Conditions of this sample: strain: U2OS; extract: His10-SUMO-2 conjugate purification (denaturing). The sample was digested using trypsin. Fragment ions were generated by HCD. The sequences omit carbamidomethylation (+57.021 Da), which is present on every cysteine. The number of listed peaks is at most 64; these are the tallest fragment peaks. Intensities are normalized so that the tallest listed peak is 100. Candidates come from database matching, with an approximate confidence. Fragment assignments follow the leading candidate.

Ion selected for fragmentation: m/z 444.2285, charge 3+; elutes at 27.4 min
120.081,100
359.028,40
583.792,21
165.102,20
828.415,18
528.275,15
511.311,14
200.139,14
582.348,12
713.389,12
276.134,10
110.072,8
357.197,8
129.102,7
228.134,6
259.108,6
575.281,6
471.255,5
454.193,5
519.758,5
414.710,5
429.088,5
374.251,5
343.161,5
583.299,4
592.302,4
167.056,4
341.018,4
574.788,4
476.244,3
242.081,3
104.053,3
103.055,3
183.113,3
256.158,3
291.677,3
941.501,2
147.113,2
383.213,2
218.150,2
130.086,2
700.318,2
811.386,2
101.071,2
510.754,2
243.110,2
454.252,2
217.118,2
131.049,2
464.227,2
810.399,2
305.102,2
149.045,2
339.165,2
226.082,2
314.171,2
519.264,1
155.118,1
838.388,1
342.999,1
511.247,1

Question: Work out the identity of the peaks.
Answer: imm(Q) 101.07, imm(M) 104.05, imm(H) 110.07, imm(F) 120.08, y1-H2O 129.10, y1-NH3 130.09, y1 147.11, y2-H2O 200.14, y2 218.15, int NL 228.13, int QN 243.11, y4++ 256.16, b2-NH3 259.11, b2 276.13, y5++ 291.68, int NLD 343.16, y6++ 357.20, y3 374.25, y7++ 414.71, y8++ 471.26, y4 511.31, y9-H2O++ 519.26, y9-NH3++ 519.76, y9++ 528.28, y5 582.35, y10-H2O++ 583.30, y10-NH3++ 583.79, y10++ 592.30, y6 713.39, y7-H2O 810.40, y7-NH3 811.39, y7 828.42, y8 941.50

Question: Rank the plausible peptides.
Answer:
- FQNLDMAHRAK, probability 0.99

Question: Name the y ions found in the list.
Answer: y1, y2, y3, y4, y5, y6, y7, y8, y9 and y10.

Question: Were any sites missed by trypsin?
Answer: The chain stayed uncut after R9, which makes 1.

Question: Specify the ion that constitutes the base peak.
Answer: The m/z 120.081 peak is imm(F), meaning the immonium ion of phenylalanine.

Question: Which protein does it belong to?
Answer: Putative RNA-binding protein 15B (RBM15B, Q8NDT2), residues 384 to 394.